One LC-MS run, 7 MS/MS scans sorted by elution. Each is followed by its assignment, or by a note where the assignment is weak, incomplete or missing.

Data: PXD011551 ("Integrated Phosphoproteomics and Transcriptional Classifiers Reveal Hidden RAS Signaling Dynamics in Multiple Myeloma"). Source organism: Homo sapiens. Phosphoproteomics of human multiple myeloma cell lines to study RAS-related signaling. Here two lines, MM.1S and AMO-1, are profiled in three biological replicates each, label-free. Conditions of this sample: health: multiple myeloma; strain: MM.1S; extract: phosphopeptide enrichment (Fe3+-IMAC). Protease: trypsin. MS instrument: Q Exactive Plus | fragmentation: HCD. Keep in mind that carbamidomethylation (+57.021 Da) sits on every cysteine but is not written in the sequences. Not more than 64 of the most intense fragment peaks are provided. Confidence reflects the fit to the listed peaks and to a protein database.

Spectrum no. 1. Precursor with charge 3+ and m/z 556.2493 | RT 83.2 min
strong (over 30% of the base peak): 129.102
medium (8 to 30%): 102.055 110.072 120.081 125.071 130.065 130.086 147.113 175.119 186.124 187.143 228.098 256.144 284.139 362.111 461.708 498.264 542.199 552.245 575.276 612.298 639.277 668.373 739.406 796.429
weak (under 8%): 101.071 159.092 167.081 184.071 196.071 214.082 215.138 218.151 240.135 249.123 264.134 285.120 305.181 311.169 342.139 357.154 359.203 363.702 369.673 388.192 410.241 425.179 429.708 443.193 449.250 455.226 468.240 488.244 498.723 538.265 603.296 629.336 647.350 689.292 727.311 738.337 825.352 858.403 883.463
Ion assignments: 147.11 y1, 552.25 y5, 639.28 y6, 825.35 y7, 461.71 y8++, 186.12 b2, 129.10 y1-H2O, 130.09 y1-NH3, 488.24 y5-CH4SO, 575.28 y6-CH4SO, 429.71 y8-CH4SO++, 449.25 b5-H3PO4, 647.35 b7-H3PO4, 727.31 b7-H2O, 159.09 imm(W)
Best hit: GKPPS[Phospho]PTPWSGSNM[Oxidation]K
Match probability: 0.85
Other possibilities: GKPPSPT[Phospho]PWSGSNM[Oxidation]K (0.15)

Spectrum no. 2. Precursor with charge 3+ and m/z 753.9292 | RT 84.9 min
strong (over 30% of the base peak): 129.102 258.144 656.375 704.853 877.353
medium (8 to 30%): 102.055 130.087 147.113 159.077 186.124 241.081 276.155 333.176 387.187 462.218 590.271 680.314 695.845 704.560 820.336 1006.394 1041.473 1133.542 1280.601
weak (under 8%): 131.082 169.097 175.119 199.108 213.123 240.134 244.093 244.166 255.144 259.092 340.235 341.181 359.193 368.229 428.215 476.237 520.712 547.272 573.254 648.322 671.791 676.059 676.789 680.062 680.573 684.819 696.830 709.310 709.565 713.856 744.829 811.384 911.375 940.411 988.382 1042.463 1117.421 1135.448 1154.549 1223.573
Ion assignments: 147.11 y1, 276.16 y2, 333.18 y3, 462.22 y4, 820.34 y7, 877.35 y8, 1006.39 y9, 1135.45 y10, 159.08 b2, 258.14 b3, 359.19 b4, 547.27 b6, 129.10 y1-H2O, 130.09 y1-NH3, 573.25 y5-NH3, 988.38 y9-H2O, 1117.42 y10-H2O, 240.13 b3-H2O, 341.18 b4-H2O, 428.22 b5-H2O, 131.08 a2, 102.06 imm(E)
Best hit: TGVTSTS[Phospho]DS[Phospho]EEEGDDQEGEK
Match probability: 0.75
Other possibilities: TGVTS[Phospho]TSDS[Phospho]EEEGDDQEGEK (0.05)

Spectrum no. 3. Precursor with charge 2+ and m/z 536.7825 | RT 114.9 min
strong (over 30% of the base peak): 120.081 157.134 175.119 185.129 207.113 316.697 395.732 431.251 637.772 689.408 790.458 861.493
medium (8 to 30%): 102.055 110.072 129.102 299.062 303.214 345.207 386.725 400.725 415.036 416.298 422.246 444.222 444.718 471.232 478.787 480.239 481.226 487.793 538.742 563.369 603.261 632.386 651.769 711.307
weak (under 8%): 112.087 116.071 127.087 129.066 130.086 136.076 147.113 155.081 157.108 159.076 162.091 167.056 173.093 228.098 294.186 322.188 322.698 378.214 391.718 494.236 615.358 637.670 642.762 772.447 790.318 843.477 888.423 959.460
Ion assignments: 175.12 y1, 303.21 y2, 416.30 y3, 563.37 y4, 444.72 y7++, 480.24 y8++, 185.13 b2, 157.11 y1-H2O, 632.39 y5-H3PO4, 316.70 y5-H3PO4++, 689.41 y6-H3PO4, 345.21 y6-H3PO4++, 790.46 y7-H3PO4, 395.73 y7-H3PO4++, 861.49 y8-H3PO4, 431.25 y8-H3PO4++, 471.23 y8-H2O++, 157.13 a2, 487.79 p-H3PO4++, 155.08 int AT-H2O, 159.08 int TG, 173.09 int AT, 112.09 imm(R-NH3), 120.08 imm(F)
Best hit: IATGS[Phospho]FLKR
Match probability: 0.99

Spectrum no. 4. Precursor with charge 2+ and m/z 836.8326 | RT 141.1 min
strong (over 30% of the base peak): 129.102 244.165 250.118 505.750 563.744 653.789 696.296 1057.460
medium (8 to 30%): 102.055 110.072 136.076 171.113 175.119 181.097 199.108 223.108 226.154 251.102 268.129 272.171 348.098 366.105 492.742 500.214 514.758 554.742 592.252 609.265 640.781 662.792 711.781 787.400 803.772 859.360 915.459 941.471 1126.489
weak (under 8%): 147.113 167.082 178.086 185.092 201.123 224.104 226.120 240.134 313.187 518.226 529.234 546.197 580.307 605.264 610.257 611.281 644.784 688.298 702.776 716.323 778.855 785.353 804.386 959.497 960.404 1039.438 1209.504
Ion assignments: 147.11 y1, 244.17 y2, 609.27 y5, 696.30 y6, 859.36 y7, 960.40 y8, 1057.46 y9, 529.23 y9++, 711.78 y12++, 251.10 b2, 129.10 y1-H2O, 226.15 y2-H2O, 313.19 y3-H3PO4, 1126.49 y10-H3PO4, 563.74 y10-H3PO4++, 662.79 y12-H3PO4++, 702.78 y12-H2O++, 518.23 b5-H3PO4, 716.32 b7-H3PO4, 223.11 a2, 167.08 int SP-H2O, 171.11 int PT-CO, 181.10 int PT-H2O, 185.09 int SP, 199.11 int PT, 348.10 int PTS[Phospho]-H2O, 366.11 int PTS[Phospho], 136.08 imm(Y)
Best hit: YSPTS[Phospho]PTYSPTS[Phospho]PK
Match probability: 0.95

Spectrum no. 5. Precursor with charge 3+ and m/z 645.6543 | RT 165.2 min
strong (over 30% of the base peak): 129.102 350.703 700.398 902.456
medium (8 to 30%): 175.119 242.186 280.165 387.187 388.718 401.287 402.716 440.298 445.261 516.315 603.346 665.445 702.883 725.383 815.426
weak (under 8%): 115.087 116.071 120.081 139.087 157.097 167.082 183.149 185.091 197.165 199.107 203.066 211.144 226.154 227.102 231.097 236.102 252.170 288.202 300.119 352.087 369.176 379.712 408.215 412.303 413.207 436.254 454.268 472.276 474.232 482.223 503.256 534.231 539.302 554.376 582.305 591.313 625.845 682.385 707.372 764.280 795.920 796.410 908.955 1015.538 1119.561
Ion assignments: 175.12 y1, 288.20 y2, 401.29 y3, 516.32 y4, 603.35 y5, 700.40 y6, 350.70 y6++, 815.43 y7, 408.22 y7++, 902.46 y8, 1015.54 y9, 242.19 b2, 472.28 b4, 682.39 y6-H2O, 591.31 y11-H3PO4++, 454.27 b4-H2O, 725.38 b7-H3PO4, 157.10 int PS-CO, 167.08 int PS-H2O, 183.15 int PL-CO, 185.09 int PS, 199.11 int EP-CO, 203.07 int SD, 211.14 int PL, 227.10 int EP, 231.10 int TE, 300.12 int SDP
Best hit: IKTEPSS[Phospho]PLSDPSDIIR
Match probability: 0.95

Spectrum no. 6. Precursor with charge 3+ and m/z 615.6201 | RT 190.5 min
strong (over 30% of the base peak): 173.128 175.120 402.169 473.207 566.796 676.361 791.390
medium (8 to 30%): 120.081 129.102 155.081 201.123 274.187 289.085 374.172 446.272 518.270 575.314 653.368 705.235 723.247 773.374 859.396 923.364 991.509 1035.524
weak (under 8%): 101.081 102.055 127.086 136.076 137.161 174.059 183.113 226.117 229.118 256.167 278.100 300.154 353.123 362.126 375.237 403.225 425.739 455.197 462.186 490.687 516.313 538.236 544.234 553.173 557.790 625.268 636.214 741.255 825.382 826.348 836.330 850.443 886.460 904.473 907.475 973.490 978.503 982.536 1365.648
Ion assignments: 175.12 y1, 375.24 y3, 446.27 y4, 575.31 y5, 676.36 y6, 791.39 y7, 904.47 y8, 991.51 y9, 553.17 b5, 741.26 b7, 773.37 y7-H2O, 886.46 y8-H2O, 973.49 y9-H2O, 455.20 b5-H3PO4, 636.21 b6-H2O, 723.25 b7-H2O, 362.13 b7-H2O++, 836.33 b8-H2O, 923.36 b9-H2O, 462.19 b9-H2O++, 102.06 imm(E)
Best hit: RGS[Phospho]GDTSISIDTEASIR
Match probability: 0.95

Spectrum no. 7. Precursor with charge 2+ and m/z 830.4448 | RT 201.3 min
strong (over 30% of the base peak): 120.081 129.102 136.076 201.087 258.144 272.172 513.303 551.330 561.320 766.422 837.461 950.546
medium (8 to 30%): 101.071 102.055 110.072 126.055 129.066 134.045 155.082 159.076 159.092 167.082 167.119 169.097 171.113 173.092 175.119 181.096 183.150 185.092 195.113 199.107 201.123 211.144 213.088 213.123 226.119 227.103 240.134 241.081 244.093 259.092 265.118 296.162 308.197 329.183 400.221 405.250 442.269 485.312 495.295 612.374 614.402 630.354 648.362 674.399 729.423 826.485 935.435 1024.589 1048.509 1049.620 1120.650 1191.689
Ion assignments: 175.12 y1, 272.17 y2, 935.44 y8, 1048.51 y9, 159.08 b2, 258.14 b3, 442.27 b5, 513.30 b6, 612.37 b7, 551.33 y5-H3PO4, 766.42 y7-H3PO4, 837.46 y8-H3PO4, 950.55 y9-H3PO4, 1049.62 y10-H3PO4, 1120.65 y11-H3PO4, 1191.69 y12-H3PO4, 240.13 b3-H2O, 495.30 b6-H2O, 485.31 a6, 171.11 int AV, 183.15 int IP-CO, 211.14 int IP, 226.12 int QP, 400.22 int LASQ, 101.07 imm(Q)
Best hit: TGVLAAVLASQPS[Phospho]IPR
Match probability: 0.98